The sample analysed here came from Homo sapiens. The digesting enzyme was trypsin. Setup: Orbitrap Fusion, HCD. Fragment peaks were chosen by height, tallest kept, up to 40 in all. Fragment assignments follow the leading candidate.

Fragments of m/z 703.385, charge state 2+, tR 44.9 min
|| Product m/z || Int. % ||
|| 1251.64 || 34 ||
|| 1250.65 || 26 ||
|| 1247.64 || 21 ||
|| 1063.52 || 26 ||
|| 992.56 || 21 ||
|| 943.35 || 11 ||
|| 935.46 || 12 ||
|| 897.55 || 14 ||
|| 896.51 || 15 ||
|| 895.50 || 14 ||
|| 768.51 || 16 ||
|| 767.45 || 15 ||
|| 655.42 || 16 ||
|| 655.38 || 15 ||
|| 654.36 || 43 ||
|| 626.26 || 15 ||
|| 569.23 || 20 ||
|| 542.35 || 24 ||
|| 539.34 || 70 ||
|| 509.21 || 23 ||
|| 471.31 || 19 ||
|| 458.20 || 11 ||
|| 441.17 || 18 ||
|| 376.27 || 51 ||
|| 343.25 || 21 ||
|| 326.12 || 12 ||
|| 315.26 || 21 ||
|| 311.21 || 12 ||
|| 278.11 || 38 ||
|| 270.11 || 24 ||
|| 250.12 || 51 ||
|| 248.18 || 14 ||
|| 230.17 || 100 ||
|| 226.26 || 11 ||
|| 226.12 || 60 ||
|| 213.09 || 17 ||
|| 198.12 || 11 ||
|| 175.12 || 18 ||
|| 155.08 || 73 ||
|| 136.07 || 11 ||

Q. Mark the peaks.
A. y1+ (175.12), intact tag (230.17), a1+ (315.26), b1+ (343.25), b2+ (471.31), y4+ (509.21), b3+ (542.35), b5+ (768.51), b6+ (897.55), y8+ (935.46), y9+ (1063.52)

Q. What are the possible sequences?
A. [TMT6plex]-IQAIIESC[Carbamidomethyl]SR
Probability correct: 99%

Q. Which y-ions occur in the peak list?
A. y1, y4, y8 and y9.

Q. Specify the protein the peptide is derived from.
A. Nucleolar protein 4-like (NOL4L, Q96MY1), residues 216 to 225.

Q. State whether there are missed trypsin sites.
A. The peptide contains none.